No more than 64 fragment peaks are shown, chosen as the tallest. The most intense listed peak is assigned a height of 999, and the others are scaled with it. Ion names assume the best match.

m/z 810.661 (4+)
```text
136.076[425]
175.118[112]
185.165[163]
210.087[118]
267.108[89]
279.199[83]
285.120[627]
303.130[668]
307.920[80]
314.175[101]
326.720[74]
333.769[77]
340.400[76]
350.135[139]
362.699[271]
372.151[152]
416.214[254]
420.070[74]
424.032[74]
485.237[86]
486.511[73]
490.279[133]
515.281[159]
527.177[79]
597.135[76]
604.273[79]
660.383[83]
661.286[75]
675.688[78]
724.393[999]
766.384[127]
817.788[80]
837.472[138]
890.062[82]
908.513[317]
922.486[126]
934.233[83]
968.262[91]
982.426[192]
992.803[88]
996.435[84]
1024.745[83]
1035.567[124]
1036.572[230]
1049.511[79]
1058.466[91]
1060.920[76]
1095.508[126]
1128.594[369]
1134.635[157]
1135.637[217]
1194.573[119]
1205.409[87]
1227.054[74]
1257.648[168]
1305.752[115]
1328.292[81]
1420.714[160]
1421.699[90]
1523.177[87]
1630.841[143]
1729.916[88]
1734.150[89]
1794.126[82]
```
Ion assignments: 136.08 imm Y, 175.12 y1, 285.12 b3-H2O, 303.13 b3, 314.18 y5++, 350.14 int(YEG), 362.70 y6++, 416.21 b4, 490.28 y4, 515.28 b5, 724.39 y6, 837.47 y7, 908.51 y8, 922.49 y16++, 1128.59 y10, 1257.65 y11, 1420.71 y12, 1630.84 y14, 1729.92 y15
Best hit: [+43.0058]-TTGIVLDSGDGVTHNVPIYEGYALPHAIMR (99%)
Calculated monoisotopic mass: 3238.6081 Da
Bond coverage: 15 of 29
Observed mass: 3238.615 Da

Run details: Sample source (organism): Homo sapiens. The sample: clinical group: histologically normal; time: adult; material: colon; extract: basic reversed-phase peptide fractionation; method: basic reversed-phase fractionation, LTQ Orbitrap Elite; fraction: 20. For digestion, trypsin was used. MS2 fragmentation method: HCD.